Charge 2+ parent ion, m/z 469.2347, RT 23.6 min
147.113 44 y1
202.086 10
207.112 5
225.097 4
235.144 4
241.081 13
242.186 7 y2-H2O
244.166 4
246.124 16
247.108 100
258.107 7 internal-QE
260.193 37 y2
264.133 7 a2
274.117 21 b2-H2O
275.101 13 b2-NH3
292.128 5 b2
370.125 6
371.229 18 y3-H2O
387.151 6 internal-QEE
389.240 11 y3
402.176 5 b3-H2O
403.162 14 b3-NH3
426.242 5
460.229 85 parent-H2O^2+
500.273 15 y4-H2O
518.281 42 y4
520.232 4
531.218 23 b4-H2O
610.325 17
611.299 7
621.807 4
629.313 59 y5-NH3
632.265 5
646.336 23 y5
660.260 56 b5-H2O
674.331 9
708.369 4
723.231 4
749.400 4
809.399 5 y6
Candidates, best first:
  QYQEELK	99%
PTMs: none
Elemental formula: C41H64N10O15
Precursor mass error: -0.4 ppm
Intensity explained: 69%

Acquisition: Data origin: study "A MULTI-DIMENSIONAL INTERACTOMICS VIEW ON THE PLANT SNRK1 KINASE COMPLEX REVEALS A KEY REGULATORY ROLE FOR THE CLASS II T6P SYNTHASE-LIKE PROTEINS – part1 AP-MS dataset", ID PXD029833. Organism(s): Arabidopsis thaliana. Protease for the digest: trypsin.